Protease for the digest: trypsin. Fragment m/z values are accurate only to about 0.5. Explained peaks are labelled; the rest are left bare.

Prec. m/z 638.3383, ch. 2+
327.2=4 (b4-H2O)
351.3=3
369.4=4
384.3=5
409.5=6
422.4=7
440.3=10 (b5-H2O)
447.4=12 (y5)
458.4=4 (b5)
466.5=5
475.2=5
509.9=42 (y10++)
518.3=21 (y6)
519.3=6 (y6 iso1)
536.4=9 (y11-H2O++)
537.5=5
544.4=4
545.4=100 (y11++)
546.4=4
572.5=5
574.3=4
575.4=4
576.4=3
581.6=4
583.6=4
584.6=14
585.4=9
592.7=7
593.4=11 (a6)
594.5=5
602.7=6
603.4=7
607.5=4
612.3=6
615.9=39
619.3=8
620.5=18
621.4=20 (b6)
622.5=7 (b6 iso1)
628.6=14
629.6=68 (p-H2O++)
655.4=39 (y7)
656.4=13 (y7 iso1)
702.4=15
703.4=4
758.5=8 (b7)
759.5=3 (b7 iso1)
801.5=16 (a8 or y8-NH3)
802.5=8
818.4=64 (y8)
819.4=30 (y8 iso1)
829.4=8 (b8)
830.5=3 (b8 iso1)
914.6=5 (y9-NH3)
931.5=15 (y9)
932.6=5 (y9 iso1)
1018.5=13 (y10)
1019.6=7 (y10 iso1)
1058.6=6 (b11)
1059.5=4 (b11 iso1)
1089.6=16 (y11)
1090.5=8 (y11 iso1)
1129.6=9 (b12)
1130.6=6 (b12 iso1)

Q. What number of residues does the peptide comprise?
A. The peptide has 13 residues.

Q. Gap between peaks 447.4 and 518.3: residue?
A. Delta = 70.9; match: alanine (A) (residue mass 71.0).

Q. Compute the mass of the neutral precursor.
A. It is 1274.662 Da, since (m/z − 1.00728) × 2 gives that value.

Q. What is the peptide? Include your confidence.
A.
1. SVASLYHASAAAK [99%]

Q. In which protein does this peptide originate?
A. Dolichyl-diphosphooligosaccharide--protein glycosyltransferase subunit 2 (CGI_10009177, K1QHM2), residues 83 to 95; it is shared, with other genes numbering 1.

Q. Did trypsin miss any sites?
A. None.

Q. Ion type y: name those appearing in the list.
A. y5, y6, y7, y8, y9, y10 and y11.

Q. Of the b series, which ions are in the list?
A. b5, b6, b7, b8, b11 and b12.